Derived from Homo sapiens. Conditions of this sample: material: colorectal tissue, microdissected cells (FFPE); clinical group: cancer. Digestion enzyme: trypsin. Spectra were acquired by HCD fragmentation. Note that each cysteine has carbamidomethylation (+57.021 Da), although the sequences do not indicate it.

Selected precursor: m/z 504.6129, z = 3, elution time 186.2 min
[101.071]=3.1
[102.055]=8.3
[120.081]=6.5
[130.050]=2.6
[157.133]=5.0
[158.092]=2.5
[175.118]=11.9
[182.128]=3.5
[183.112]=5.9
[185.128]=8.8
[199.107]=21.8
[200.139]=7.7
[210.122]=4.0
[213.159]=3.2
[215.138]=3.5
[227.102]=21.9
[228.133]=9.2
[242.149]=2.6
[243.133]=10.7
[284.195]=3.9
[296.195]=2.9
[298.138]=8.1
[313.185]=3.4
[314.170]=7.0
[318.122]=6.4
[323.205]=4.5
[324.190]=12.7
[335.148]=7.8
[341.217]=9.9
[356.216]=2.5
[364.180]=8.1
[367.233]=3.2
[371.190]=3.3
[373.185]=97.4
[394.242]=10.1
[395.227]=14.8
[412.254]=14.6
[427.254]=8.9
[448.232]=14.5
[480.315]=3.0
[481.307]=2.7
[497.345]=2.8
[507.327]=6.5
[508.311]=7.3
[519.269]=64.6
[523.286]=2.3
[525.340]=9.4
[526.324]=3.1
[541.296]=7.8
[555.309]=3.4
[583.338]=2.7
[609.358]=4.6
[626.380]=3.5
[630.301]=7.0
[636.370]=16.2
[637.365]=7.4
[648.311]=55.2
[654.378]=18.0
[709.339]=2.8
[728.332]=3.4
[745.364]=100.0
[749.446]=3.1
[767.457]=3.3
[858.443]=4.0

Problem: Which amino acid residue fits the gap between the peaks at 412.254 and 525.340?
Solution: Between the peaks lies a gap of 113.086, matching leucine or isoleucine (L/I), for which the residue mass is 113.084.

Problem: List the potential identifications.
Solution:
* QVLALELPEALCR (confidence 99%)

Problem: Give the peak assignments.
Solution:
ion	m/z
y_6+	745.36
y_6++	373.19
y_4+	519.27
y_5+	648.31
internal PE	227.10
internal PE-CO	199.11
b_6+	654.38
b_6-H2O+	636.37
b_4-NH3+	395.23
b_4+	412.25
y_3+	448.23
b_3-NH3+	324.19
y_1+	175.12
internal LE	243.13
b_4-H2O+	394.24
b_3+	341.22
b_5+	525.34
b_2+	228.13
internal LALE	427.25
internal LA	185.13
Imm-E	102.06
internal PEA	298.14
y_6-H2O++	364.18
y_2+	335.15
a_2+	200.14
b_5-NH3+	508.31
internal ALE	314.17
y_5-H2O+	630.30
b_5-H2O+	507.33
y_2-NH3+	318.12
internal LA-CO	157.13
b_3-H2O+	323.21
b_2-H2O+	210.12
y_7+	858.44
internal VLA	284.20
internal LE-CO	215.14
a_6+	626.38
y_6-NH3+	728.33
b_7+	767.46
internal VL	213.16
a_1+	101.07
b_7-H2O+	749.45
a_5+	497.35
y_1-NH3+	158.09
internal LEL	356.22

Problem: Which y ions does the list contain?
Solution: y1, y2, y3, y4, y5, y6 and y7.

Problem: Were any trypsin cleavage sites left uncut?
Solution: None were missed.

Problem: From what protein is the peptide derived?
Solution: Peptide deformylase, mitochondrial (PDF, Q9HBH1), residues 121 to 133.